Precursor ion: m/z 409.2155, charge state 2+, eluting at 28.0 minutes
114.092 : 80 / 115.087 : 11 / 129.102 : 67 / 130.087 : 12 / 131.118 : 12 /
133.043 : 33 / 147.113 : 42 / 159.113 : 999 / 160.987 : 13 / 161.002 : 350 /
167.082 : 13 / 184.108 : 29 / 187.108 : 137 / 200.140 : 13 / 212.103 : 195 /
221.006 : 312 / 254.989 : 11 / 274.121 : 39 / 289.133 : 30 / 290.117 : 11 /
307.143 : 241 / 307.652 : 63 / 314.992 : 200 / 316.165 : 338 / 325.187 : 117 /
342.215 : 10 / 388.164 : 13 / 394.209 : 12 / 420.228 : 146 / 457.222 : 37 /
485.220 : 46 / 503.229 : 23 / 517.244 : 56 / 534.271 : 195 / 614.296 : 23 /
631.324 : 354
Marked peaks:
147.11,y1 +K
307.14,y2 +C[Carbamidomethyl]
420.23,y3 +L
534.27,y4 +N
631.32,y5 +P
316.17,y5 2+
187.11,b2 +SV
129.10,y1-H2O
130.09,y1-NH3
289.13,y2-H2O
290.12,y2-NH3
517.24,y4-NH3
614.30,y5-NH3
307.65,y5-NH3 2+
159.11,a2
184.11,int PN-CO
212.10,int PN
274.12,int LC[Carbamidomethyl]
325.19,int PNL
388.16,int NLC[Carbamidomethyl]
485.22,int PNLC[Carbamidomethyl]
133.04,immonium C(cam)
Call: SVPNLC[Carbamidomethyl]K
Reliability: near certain
Mods: carbamidomethylation on C6; Formula: C34H60N10O11S; Precursor mass error: +0.1 ppm; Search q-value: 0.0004; Source protein: Low-density lipoprotein receptor-related protein 2 (LRP2, P98164); Position in protein: 4329-4335; Order not shown by the fragments: S1-V2

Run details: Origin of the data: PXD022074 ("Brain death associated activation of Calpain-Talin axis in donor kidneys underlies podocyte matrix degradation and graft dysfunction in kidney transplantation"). Sample source (organism): Homo sapiens. Sample conditions: run type: fraction series; material: kidney cortex biopsy, pooled; fraction: gel slice 01. The peptides result from digestion with trypsin. Data acquired on Q Exactive HF.